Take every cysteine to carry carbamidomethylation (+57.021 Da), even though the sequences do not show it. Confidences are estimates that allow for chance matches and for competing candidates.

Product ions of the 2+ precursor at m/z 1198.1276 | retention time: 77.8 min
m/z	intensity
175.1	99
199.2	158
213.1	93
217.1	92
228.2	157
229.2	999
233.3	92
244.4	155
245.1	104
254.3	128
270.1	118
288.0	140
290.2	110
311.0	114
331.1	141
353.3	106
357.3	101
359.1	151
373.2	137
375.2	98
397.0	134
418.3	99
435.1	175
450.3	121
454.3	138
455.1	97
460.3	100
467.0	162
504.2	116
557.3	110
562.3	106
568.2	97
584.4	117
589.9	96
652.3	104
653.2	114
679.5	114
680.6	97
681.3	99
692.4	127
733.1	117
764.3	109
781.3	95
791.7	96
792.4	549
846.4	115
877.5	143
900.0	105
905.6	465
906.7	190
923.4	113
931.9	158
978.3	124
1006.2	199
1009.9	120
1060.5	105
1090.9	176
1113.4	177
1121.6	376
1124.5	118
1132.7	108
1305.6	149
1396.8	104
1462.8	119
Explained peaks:
- y2, 229.2
- b2, 254.3
- b4-NH3, 450.3
- b4, 467.0
- y6-H2O, 557.3
- b6, 679.5
- a7, 764.3
- b7, 792.4
- a8, 877.5
- b8, 905.6
- b8 13C, 906.7
- b10, 1121.6
Peptide call: RPNVVLLLTDDQDEVLGGMTPL
Certainty: 90%
Other possibilities: none close
Molecular formula: C104H175N27O35S; Monoisotopic mass: 2394.2465 Da; Mass error: -2.4 ppm; Cleavages seen: 7 of 21; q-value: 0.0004; Residues whose order the peaks leave open: R1-P2, N3-V4, V5-L6, T9-D10, D11-T20, P21-L22

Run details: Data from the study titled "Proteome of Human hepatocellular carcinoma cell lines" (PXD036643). organism=Homo sapiens. Experimental condition: run type: fraction series; strain: HCCLM3; material: cultured cells; health: hepatocellular carcinoma; medium: DMEM with 10% fetal bovine serum; extract: whole-cell lysate tryptic peptides, high-pH reversed-phase fractionated; fraction: 5. Protease used: trypsin. Acquisition details: instrument Q Exactive HF, fragmentation HCD. Fragment tolerance: 0.5 m/z.